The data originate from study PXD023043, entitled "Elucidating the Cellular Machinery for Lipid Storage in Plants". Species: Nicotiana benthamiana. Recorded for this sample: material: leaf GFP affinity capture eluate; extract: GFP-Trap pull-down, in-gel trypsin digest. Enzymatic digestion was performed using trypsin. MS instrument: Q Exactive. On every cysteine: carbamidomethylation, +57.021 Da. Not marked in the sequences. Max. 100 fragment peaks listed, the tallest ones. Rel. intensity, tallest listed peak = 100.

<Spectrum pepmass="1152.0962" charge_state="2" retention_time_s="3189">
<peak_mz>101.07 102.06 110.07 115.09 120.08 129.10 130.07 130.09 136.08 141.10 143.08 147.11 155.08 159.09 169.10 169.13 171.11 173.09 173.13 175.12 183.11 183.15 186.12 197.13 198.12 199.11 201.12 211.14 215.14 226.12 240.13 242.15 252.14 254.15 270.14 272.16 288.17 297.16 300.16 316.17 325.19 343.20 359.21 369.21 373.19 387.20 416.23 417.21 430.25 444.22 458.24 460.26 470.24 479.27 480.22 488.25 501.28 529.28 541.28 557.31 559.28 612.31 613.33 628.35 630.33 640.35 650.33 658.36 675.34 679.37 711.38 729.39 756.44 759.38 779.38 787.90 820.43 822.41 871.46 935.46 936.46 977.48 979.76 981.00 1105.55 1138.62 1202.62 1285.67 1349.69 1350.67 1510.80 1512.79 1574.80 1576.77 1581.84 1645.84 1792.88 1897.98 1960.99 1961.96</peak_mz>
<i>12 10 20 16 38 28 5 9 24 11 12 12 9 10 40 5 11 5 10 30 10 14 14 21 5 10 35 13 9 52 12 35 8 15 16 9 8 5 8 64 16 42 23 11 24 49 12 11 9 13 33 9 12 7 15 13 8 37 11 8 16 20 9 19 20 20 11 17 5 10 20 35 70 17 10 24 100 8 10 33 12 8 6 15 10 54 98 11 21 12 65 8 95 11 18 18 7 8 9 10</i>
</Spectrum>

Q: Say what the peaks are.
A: 175.12 -> y1 +R, 480.22 -> y4 +SM(ox)A, 650.33 -> y6 +GI, 820.43 -> y8 +GL, 935.46 -> y9 +N(deam), 1105.55 -> y11 +GL, 1202.62 -> y12 +P, 1349.69 -> y13 +F, 675.34 -> y13^2+, 1574.80 -> y15 +PQ, 787.90 -> y15^2+, 1645.84 -> y16 +A, 1960.99 -> y19 +PAF, 981.00 -> y19^2+, 143.08 -> b2 +AA, 242.15 -> b3 +V, 343.20 -> b4 +T, 658.36 -> b7 +PAF, 729.39 -> b8 +A, 756.44 -> y8-CH4SO, 871.46 -> y9-CH4SO, 1138.62 -> y12-CH4SO, 1510.80 -> y15-CH4SO, 779.38 -> y15-NH3^2+, 1581.84 -> y16-CH4SO, 325.19 -> b4-H2O, 640.35 -> b7-H2O, 711.38 -> b8-H2O, 115.09 -> a2, 252.14 -> internal-TPA-H2O, 254.15 -> internal-AVT-H2O, 270.14 -> internal-TPA, 272.16 -> internal-AVT, 297.16 -> internal-APQ, 316.17 -> internal-PAF, 369.21 -> internal-AVTP, 373.19 -> internal-PQF, 387.20 -> internal-PAFA, 417.21 -> internal-TPAF, 444.22 -> internal-FAPQ, 470.24 -> internal-PQFP, 612.31 -> internal-PAFAPQ, 101.07 -> imm Q, 120.08 -> imm F

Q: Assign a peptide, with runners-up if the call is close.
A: AAVTPAFAPQFPGLN(deam)GLGISM(ox)AR (confident)

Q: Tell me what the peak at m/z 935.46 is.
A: The ion y9 gives the peak at m/z 935.46; it corresponds to the last 9 residues (NGLGISMAR), charge 1+.

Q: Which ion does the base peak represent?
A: The peak at m/z 820.43 is assigned to y8, which represents the last 8 residues (GLGISMAR), charge 1+.